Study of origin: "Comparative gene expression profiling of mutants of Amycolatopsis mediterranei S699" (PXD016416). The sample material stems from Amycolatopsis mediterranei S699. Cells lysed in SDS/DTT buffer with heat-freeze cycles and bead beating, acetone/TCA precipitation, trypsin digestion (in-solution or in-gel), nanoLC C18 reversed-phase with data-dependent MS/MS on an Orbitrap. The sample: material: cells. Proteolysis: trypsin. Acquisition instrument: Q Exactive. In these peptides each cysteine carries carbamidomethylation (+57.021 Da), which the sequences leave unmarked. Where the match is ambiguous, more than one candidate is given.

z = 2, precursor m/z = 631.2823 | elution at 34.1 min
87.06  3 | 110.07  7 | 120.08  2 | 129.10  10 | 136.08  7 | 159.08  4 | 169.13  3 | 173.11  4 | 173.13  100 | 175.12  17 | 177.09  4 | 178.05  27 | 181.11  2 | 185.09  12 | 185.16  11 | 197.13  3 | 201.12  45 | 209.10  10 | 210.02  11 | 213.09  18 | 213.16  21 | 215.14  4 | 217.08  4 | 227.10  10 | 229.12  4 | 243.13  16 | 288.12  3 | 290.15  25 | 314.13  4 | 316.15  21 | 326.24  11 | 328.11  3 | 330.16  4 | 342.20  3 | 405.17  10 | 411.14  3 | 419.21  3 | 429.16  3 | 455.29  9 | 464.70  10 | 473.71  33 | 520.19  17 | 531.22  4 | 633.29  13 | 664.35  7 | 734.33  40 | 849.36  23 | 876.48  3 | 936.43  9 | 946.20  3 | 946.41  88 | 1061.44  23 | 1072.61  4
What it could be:
  SLDPDTLDDDR: high, 99%
Chemical formula: C50H80N14O24; Mass error: +2.4 ppm; Intensity explained: 72%; Bonds covered: 9 of 10; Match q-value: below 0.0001; From protein: Aldo/keto reductase (RAM_15250, A0A9R0NVT1); Position in protein: 249-259; Measured neutral mass: 1260.550 Da; Residues the ladder does not order: S1-L2
Peaks accounted for: y1+ (175.12) | y2+ (290.15) | y3+ (405.17) | y4+ (520.19) | y5+ (633.29) | y6+ (734.33) | y7+ (849.36) | y8+ (946.41) | y8++ (473.71) | y9+ (1061.44) | y9++ (531.22) | b2+ (201.12) | b3+ (316.15) | y8-H2O++ (464.70) | a2+ (173.13) | int(DP-CO) (185.09) | int(TL-H2O) (197.13) | int(DP) (213.09) | int(TL) (215.14) | int(DT) (217.08) | int(LD) (229.12) | int(PDT) (314.13) | int(DPD) (328.11) | int(DTL) (330.16) | int(DPDT) (429.16)